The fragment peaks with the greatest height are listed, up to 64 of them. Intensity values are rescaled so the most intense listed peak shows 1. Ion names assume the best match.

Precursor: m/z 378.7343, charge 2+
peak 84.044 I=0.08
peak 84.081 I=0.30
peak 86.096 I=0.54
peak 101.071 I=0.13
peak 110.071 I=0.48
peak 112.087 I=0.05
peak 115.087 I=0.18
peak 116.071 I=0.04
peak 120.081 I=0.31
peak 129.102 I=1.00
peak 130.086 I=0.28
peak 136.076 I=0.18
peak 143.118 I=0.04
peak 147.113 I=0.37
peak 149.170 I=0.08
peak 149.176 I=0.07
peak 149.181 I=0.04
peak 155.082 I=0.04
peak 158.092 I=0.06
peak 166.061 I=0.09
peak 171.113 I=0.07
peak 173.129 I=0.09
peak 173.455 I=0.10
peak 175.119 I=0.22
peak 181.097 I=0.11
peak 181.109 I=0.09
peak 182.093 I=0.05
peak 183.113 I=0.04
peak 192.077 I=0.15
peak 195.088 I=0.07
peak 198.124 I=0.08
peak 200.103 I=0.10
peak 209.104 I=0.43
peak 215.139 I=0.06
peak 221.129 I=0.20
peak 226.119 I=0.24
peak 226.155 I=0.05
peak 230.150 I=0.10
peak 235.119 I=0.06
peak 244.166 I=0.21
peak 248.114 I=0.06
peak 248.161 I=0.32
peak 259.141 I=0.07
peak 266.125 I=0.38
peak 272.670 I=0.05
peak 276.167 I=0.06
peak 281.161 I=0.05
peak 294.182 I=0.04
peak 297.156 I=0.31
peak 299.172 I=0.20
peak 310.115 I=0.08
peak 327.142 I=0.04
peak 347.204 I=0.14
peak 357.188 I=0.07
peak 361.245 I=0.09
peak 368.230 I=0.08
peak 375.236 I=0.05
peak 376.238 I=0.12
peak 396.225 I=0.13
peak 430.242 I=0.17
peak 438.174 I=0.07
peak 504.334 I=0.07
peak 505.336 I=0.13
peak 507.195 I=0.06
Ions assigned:
m/z 147.113: y1 +K
m/z 248.161: y2 +T
m/z 361.245: y3 +I
m/z 226.119: b2 +PQ
m/z 297.156: b3 +A
m/z 396.225: b4 +V
m/z 129.102: y1-H2O
m/z 130.086: y1-NH3
m/z 230.150: y2-H2O
m/z 198.124: a2
m/z 368.230: a4
m/z 299.172: QAV internal
m/z 84.044: imm(Q-NH3)
m/z 84.081: imm(K-NH3)
m/z 86.096: imm(L/I)
m/z 101.071: imm(Q)
Sequence: PQAVITK
Assignment confidence: 95%
Formula: C34H61N9O10 | Calculated mass: 755.4541 Da | Bond coverage: 5 of 6 | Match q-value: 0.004 | From protein: SPFH/Band 7/PHB domain protein (HMPREF0397_1662, D5REM7) | Position in protein: 72-78 | Precursor neutral mass: 755.454 Da | Termini: one end was not made by the enzyme | Stretches of unproven order: P1-Q2

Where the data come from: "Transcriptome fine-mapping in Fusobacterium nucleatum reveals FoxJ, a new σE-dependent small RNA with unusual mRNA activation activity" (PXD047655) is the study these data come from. The material is from Fusobacterium nucleatum subsp. nucleatum ATCC 23726. Conditions of this sample: strain: ATCC 23726; material: cells; genome: NZ_CP028109.1. enzyme=trypsin. Spectra were acquired by HCD fragmentation; the instrument was Orbitrap Fusion.